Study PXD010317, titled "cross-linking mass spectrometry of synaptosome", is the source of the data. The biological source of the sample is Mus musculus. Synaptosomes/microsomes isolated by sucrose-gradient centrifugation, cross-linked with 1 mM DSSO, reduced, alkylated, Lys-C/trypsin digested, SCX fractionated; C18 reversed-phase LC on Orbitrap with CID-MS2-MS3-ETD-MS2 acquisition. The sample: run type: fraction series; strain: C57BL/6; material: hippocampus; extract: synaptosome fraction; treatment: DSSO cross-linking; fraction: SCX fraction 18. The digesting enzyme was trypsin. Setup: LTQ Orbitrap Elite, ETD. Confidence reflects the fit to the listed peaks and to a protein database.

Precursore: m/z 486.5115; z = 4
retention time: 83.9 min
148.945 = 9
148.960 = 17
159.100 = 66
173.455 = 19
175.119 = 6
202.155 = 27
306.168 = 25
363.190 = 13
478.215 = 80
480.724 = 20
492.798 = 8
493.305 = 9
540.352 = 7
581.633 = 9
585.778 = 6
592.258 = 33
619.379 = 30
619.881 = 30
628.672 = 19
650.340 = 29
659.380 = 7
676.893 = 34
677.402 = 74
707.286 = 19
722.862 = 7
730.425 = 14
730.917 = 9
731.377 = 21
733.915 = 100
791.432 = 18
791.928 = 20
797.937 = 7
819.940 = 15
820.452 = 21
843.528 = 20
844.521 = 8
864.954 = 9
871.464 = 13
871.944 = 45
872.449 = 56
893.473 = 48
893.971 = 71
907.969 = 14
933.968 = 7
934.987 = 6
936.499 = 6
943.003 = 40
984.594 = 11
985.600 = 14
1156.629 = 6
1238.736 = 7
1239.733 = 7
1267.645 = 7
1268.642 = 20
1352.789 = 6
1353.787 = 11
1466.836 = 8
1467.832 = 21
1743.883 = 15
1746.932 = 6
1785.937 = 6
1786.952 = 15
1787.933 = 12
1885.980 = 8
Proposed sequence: IAQPLHLPPRPDNDGFR
Estimated confidence: 99%
Mods: none
Cleavages seen: 10 of 16
Organism: Mus musculus
Measured neutral mass: 1942.017 Da
Fragment assignments: 733.915 c13²⁺; 478.215 z4; 677.402 c6; 893.971 c16²⁺ iso1; 159.100 z1; 872.449 z15²⁺ iso1; 893.473 c16²⁺; 871.944 z15²⁺; 676.893 c12²⁺; 592.258 z5; 619.881 c11²⁺ iso1; 619.379 c11²⁺; 202.155 c2; 306.168 z2; 791.928 c14²⁺ iso1; 1268.642 z11+H; 480.724 z8²⁺; 707.286 z6; 791.432 c14²⁺; 1743.883 z15+H; 819.940 c15²⁺; 985.600 c9 iso1; 363.190 z3; 984.594 c9; 581.633 z15³⁺; 492.798 c9²⁺; 540.352 c5; 1352.789 c12; 175.119 y1; 1785.937 c16